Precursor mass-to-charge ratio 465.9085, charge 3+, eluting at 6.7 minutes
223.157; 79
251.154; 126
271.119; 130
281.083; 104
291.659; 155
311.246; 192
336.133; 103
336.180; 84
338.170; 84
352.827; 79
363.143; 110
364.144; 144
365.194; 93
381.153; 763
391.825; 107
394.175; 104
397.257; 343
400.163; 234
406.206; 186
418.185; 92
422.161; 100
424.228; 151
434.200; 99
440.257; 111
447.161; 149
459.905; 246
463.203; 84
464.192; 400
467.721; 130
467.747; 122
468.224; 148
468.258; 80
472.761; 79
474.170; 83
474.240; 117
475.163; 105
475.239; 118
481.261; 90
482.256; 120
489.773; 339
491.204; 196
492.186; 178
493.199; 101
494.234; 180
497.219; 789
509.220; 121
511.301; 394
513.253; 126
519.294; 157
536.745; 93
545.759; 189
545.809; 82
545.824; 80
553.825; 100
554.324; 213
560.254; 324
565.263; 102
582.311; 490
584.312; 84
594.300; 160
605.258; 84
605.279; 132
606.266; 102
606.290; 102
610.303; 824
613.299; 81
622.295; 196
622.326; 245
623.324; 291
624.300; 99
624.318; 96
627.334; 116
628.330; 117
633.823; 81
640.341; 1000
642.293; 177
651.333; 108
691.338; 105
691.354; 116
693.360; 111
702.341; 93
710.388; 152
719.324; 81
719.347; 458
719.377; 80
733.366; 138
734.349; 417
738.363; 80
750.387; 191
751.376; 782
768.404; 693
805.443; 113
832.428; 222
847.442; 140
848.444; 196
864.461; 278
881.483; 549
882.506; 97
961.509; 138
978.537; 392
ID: EC(cam)KPLQENHIK, confident
Modified residues: carbamidomethylation on C2
Chemical formula: C59H98N18O19S
Calculated mass: 1394.6976 Da
Error: +4.3 ppm
Backbone bonds with an ion: 7 of 10
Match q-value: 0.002
What each peak is: 640.341 y5, 610.303 b5-H2O, 497.219 b4-H2O, 751.376 y6-NH3, 381.153 ENH internal, 768.404 y6, 881.483 y7, 719.347 PLQENH internal, 511.301 y4, 978.537 y8, 397.257 y3, 489.773 y8^2+, 560.254 b9-NH3^2+, 623.324 y5-NH3, 864.461 y7-NH3, 459.905 prec-H2O^3+, 622.326 y5-H2O, 400.163 b3-H2O, 750.387 y6-H2O, 494.234 ENHI internal, 961.509 y8-NH3, 363.143 ENH-H2O internal, 553.825 y9^2+, 434.200 b7-H2O^2+, 365.194 NHI internal, 481.261 y8-NH3^2+, 738.363 b6-H2O

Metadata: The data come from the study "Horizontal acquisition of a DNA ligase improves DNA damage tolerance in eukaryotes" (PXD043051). Sample from Adineta vaga. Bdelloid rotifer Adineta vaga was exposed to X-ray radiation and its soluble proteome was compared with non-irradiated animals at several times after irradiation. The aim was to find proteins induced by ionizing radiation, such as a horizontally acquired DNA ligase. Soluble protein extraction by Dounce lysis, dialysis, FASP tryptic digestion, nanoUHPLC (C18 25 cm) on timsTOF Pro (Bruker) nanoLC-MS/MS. Recorded for this sample: material: whole animal soluble protein extract. Proteolysis was carried out with trypsin. The mass spectrometer was timsTOF Pro.